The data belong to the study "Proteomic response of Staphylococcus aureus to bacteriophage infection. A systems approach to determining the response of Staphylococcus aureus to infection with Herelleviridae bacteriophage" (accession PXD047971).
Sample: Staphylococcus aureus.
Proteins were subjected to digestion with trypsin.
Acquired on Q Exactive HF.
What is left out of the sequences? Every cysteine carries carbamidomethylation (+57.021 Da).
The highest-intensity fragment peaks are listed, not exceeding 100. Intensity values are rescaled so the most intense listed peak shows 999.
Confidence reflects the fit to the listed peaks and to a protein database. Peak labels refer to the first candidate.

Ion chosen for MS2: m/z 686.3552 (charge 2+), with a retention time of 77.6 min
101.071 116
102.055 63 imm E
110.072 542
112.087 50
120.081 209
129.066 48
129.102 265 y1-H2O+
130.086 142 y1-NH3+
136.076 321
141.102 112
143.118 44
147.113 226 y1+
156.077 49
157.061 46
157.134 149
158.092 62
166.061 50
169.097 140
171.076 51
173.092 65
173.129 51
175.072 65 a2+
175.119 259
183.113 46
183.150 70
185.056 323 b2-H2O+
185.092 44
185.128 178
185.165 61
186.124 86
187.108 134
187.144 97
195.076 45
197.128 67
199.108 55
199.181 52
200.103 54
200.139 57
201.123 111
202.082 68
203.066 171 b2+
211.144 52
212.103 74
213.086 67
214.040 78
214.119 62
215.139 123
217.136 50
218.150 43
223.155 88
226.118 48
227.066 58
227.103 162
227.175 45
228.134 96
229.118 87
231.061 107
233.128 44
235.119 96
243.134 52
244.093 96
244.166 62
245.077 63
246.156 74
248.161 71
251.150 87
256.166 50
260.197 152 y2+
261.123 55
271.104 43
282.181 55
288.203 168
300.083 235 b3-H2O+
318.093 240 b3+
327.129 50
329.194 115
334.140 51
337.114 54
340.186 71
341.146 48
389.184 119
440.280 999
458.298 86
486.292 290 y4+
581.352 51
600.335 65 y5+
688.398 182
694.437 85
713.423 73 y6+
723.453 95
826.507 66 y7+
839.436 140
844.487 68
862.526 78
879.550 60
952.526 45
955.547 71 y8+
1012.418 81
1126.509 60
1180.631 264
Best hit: DSDVEILNPELK, 99%
Precursor error: +2.1 ppm
Intensity explained: 22%
Bonds covered: 9 of 11
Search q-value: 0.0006
Protein match: DNA-directed RNA polymerase subunit alpha (rpoA, P66705)
Protein positions: 115-126
Observed mass: 1370.696 Da
Cleavage: one end was not made by the enzyme